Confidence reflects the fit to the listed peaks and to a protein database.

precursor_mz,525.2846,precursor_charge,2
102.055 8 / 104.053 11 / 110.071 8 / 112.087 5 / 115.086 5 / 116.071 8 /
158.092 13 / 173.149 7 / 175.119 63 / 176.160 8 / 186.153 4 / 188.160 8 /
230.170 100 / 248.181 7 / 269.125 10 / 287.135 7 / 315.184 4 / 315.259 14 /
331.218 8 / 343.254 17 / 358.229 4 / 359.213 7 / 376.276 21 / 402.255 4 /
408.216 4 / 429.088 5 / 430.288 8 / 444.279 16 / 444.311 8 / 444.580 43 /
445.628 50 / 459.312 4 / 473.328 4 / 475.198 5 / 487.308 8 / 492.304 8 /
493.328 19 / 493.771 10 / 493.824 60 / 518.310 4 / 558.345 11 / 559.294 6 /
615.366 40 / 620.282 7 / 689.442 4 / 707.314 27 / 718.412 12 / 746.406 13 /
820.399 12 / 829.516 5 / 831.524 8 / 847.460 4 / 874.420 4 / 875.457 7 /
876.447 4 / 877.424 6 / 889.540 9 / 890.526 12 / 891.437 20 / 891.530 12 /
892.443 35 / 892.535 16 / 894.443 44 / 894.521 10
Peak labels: 175.119 = y1 +R; 620.282 = y6; 707.314 = y7 +S; 343.254 = b1 +[+229.1629]-I; 430.288 = b2 +S; 487.308 = b3 +G; 558.345 = b4 +A; 615.366 = b5 +G; 746.406 = b6 +M; 875.457 = b7 +E; 158.092 = y1-NH3; 287.135 = y2-NH3; 475.198 = y4-NH3; 315.259 = a1; 459.312 = a3; 718.412 = a6; 847.460 = a7; 102.055 = imm(E); 104.053 = imm(M); 112.087 = imm(R-NH3); 230.170 = tag ion
Candidate sequences:
1) [+229.1629]-ISGAGMER - 0.99
Modifications: a TMT 6/10/11-plex tag on the N-terminus
Formula: C40[13C]4H77N12[15N]O14S
Matched intensity: 41%
Backbone bonds with an ion: 7 of 7
Taxon: Rattus norvegicus
Measured neutral mass: 1048.555 Da
Order not shown by the fragments: none

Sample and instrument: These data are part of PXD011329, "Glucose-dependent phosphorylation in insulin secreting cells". Sample species: Rattus norvegicus. Sample conditions: strain: INS-1E; material: cell lysate; medium: Krebs-Ringer bicarbonate HEPES buffer; multiplexed conditions: high glucose 16.7 mM and low glucose 2.5 mM at 5, 30 and 60 min. Protease used: trypsin. MS/MS acquired on LTQ Orbitrap Elite.